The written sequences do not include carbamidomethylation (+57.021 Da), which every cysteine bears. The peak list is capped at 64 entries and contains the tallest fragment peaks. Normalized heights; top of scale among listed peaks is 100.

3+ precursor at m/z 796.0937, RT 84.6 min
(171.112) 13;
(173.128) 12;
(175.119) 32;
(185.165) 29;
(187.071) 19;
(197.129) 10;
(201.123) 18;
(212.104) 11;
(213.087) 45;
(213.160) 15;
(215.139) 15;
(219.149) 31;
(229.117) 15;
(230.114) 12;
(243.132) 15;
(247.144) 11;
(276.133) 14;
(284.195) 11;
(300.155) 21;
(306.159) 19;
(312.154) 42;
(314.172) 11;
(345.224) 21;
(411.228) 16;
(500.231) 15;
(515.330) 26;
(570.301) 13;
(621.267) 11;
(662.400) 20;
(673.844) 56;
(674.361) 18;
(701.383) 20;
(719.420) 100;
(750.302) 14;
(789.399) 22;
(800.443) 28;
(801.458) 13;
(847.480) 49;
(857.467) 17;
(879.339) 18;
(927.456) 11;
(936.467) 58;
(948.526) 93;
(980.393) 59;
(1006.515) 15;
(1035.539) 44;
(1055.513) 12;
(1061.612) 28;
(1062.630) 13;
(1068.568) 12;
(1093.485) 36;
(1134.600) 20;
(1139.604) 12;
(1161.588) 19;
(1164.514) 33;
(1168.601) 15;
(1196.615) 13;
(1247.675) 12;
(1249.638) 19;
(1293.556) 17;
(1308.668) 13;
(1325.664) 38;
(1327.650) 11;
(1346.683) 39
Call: VIGFHFVGPNAGEITQGFGLAVR
Match confidence: almost certain
Molecular formula: C111H168N30O29
Theoretical neutral mass: 2385.2593 Da
Precursor mass error: -0.0 ppm
Share of listed intensity explained: 50%
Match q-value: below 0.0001
Measured neutral mass: 2385.259 Da
Residues whose order the peaks leave open: V1-I2, G3-F6, P9-N10, G19-L20, A21-V22
Ions assigned:
* 719.420 = y(7)
* 948.526 = y(9)
* 936.467 = b(18)++
* 847.480 = y(8)
* 1325.664 = b(13)
* 175.119 = y(1)
* 185.165 = a(2)
* 1061.612 = y(10)
* 800.443 = b(7)
* 515.330 = y(5)
* 345.224 = y(3)
* 300.155 = int GEI
* 662.400 = y(6)
* 701.383 = b(6)
* 187.071 = int GE
* 857.467 = b(8)
* 215.139 = int IT
* 213.160 = b(2)
* 243.132 = int EI
* 1196.615 = b(12)
* 171.112 = int IG
* 570.301 = b(11)++
* 1068.568 = b(10)
* 230.114 = int TQ
* 1247.675 = y(12)
* 1139.604 = b(11)
* 212.104 = int PN
* 284.195 = int LAV
* 197.129 = int IT-H2O
Likely co-fragmented peptide: FVPDVVFDDEGLIK [z=2] - b(2) 247.144, y(7) 789.399, y(9) 1035.539, y(10) 1134.600, y(11) 1249.638, y(12) 1346.683

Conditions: Sample origin: Ectocarpus siliculosus. Recorded for this sample: strain: Ec32; material: histones from isolated nuclei; extract: acid-extracted histones, SDS-PAGE gel band, protease digest. Proteolytic enzyme: trypsin. Instrument = Q Exactive HF-X; fragmentation = HCD.